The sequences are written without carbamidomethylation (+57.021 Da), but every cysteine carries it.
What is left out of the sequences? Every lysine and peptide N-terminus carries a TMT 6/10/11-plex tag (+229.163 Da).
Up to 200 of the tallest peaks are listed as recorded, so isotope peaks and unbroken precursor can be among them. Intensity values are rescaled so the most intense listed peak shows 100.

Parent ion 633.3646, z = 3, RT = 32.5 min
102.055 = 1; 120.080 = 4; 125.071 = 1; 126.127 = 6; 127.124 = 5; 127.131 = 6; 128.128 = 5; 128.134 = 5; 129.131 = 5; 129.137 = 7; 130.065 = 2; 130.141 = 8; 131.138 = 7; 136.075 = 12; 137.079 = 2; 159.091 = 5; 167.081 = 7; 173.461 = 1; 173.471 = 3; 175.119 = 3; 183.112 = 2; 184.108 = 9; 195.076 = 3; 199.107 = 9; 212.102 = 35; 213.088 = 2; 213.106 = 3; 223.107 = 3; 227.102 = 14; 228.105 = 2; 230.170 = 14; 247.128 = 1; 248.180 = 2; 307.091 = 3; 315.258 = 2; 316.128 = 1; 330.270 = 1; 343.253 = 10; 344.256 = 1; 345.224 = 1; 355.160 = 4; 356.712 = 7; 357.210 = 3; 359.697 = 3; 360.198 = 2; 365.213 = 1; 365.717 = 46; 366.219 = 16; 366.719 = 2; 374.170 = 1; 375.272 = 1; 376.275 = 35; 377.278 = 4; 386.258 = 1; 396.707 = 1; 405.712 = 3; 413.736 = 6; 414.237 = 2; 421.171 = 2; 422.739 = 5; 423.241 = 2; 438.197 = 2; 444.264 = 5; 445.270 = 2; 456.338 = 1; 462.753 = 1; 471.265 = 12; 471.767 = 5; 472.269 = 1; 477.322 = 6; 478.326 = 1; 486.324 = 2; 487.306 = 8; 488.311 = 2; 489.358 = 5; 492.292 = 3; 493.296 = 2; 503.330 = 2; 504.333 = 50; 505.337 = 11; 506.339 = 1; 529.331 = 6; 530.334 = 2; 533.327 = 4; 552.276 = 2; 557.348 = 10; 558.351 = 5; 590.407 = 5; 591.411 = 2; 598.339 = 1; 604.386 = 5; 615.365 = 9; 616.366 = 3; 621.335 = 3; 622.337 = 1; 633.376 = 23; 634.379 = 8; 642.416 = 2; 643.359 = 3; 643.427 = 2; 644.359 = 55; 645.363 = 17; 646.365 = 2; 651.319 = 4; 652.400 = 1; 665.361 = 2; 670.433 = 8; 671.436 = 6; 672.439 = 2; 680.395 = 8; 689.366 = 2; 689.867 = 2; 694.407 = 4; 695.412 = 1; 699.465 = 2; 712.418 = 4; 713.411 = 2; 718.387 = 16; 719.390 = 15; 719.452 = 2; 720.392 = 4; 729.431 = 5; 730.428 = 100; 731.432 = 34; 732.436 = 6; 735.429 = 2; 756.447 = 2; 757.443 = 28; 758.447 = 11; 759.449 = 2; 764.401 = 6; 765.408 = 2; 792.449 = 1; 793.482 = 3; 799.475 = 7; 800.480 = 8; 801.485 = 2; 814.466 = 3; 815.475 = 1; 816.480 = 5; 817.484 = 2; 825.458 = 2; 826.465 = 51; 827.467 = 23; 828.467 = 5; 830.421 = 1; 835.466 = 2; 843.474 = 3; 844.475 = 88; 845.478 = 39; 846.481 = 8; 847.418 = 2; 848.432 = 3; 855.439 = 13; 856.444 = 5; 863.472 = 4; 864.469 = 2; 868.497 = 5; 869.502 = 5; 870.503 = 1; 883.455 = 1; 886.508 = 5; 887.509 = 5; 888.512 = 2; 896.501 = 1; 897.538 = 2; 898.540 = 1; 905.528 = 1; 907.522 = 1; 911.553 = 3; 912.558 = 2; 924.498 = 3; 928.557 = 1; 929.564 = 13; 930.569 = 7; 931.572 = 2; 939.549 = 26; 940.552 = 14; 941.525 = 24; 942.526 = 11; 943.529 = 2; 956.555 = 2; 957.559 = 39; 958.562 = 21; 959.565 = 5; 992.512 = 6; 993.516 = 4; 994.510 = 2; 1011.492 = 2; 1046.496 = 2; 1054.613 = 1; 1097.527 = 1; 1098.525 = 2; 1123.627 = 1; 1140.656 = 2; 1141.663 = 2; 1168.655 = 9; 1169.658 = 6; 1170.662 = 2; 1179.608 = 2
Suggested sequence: LWDISLPNPEQK
Posterior probability: 0.99
PTMs: only the fixed ones; Formula: C82[13C]8H142N18[15N]2O24; Intensity explained: 73%; Bond coverage: 10 of 11; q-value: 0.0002; Protein: Nuclear distribution protein PAC1 (PAC1, G0S3A8); Protein positions: 275-286; Taxon: Chaetomium thermophilum; Measured neutral mass: 1897.072 Da; Stretches of unproven order: P9-E10
Peak labels: 376.275 [y1], 504.333 [y2], 730.428 [y4], 365.717 [y4^2], 422.739 [y5^2], 941.525 [y6], 471.265 [y6^2], 343.253 [b1], 529.331 [b2], 644.359 [b3], 757.443 [b4], 844.475 [b5], 957.559 [b6], 1054.613 [b7], 1168.655 [b8], 486.324 [y2-H2O], 487.306 [y2-NH3], 615.365 [y3-H2O], 712.418 [y4-H2O], 356.712 [y4-H2O^2], 413.736 [y5-H2O^2], 924.498 [y6-NH3], 462.753 [y6-NH3^2], 1123.627 [y8-H2O], 826.465 [b5-H2O], 939.549 [b6-H2O], 315.258 [a1], 816.480 [a5], 929.564 [a6], 1140.656 [a8], 184.108 [int PN-CO], 199.107 [int PE-CO], 212.102 [int PN], 227.102 [int PE], 355.160 [int PEQ], 438.197 [int PNPE], 102.055 [immonium E], 159.091 [immonium W], 230.170 [whole tag], 126.127 [reporter ion], 127.124 [reporter ion], 127.131 [reporter ion], 128.128 [reporter ion], 128.134 [reporter ion], 129.131 [reporter ion], 129.137 [reporter ion], 130.141 [reporter ion], 131.138 [reporter ion], 213.106 [int PN M+1], 228.105 [int PE M+1], 344.256 [b1 M+1], 357.210 [y4-H2O^2 M+1], 366.219 [y4^2 M+1], 366.719 [y4^2 M+2], 377.278 [y1 M+1], 414.237 [y5-H2O^2 M+1], 423.241 [y5^2 M+1], 471.767 [y6^2 M+1], 472.269 [y6^2 M+2], 488.311 [y2-NH3 M+1], 505.337 [y2 M+1], 506.339 [y2 M+2], 530.334 [b2 M+1], 616.366 [y3-H2O M+1], 645.363 [b3 M+1], 646.365 [b3 M+2], 731.432 [y4 M+1], 732.436 [y4 M+2], 758.447 [b4 M+1], 759.449 [b4 M+2], 817.484 [a5 M+1], 827.467 [b5-H2O M+1], 828.467 [b5-H2O M+2], 845.478 [b5 M+1], 846.481 [b5 M+2], 930.569 [a6 M+1], 931.572 [a6 M+2], 940.552 [b6-H2O M+1], 942.526 [y6 M+1], 943.529 [y6 M+2], 958.562 [b6 M+1], 959.565 [b6 M+2], 1141.663 [a8 M+1], 1169.658 [b8 M+1], 1170.662 [b8 M+2]
Probable second peptide in the scan: VDLLESYEPEFVAR (3+, m/z 632.67): 175.119 [y1], 345.224 [y3], 444.264 [b2], 492.292 [y4], 557.348 [b3], 621.335 [y5], 670.433 [b4], 718.387 [y6], 799.475 [b5], 886.508 [b6], 1097.527 [y9]

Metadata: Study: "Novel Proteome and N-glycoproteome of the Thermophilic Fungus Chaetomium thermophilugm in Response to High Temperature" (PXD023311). Species of origin: Thermochaetoides thermophila. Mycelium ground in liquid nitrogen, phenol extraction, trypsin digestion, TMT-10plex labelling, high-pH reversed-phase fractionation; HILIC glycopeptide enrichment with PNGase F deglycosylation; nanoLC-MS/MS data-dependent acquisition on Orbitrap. Sample conditions: strain: CGMCC 3.17990; material: mycelium; medium: CCM medium; time: 3 days growth; temperature: 30, 50 and 55 °C mixed in one TMT set; fraction: 10. Protein digestion was performed with trypsin. These are HCD spectra acquired on Q Exactive Plus.